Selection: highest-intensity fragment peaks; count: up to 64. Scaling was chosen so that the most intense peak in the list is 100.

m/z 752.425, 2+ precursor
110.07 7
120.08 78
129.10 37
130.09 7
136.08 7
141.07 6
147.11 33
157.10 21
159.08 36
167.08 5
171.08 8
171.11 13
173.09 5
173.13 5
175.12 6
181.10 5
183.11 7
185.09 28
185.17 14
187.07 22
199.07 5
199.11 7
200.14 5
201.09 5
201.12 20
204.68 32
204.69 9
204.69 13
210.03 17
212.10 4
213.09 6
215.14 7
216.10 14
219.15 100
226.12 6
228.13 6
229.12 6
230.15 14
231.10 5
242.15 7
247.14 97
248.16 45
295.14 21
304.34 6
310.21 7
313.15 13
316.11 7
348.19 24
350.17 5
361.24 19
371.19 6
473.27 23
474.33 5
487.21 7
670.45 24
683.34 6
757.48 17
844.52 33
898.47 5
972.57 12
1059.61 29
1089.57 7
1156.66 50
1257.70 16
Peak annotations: a2 at 219.15; b2 at 247.14; F immonium at 120.08; y11 at 1156.66; y2 at 248.16; y1-H2O at 129.10; y1 at 147.11; y8 at 844.52; y10 at 1059.61; internal-PS at 185.09; b3 at 348.19; y6 at 670.45; internal-PS-CO at 157.10; internal-PSQ-H2O at 295.14; internal-VT at 201.12; y3 at 361.24; y7 at 757.48; y12 at 1257.70; internal-SQ at 216.10; y2-H2O at 230.15; internal-PSQ at 313.15; internal-TP-CO at 171.11; y9 at 972.57; internal-PVI at 310.21; internal-IT at 215.14; internal-TP at 199.11; internal-PSQSS at 487.21; internal-VT-H2O at 183.11; y1-NH3 at 130.09; internal-SSPV at 371.19; y4 at 474.33; internal-PS-H2O at 167.08; internal-VT-CO at 173.13; internal-TP-H2O at 181.10
Proposed sequence: FVTPSQSSPVIITK 99%
PTMs: none | Chemical formula: C69H114N16O21 | Theoretical neutral mass: 1502.8344 Da | Bonds covered: 11 of 13 | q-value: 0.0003 | Observed mass: 1502.835 Da | Specificity: one end was not made by the enzyme | Residues whose order the peaks leave open: F1-V2, P9-V10

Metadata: Protein digestion was performed with trypsin. Spectra from Q Exactive.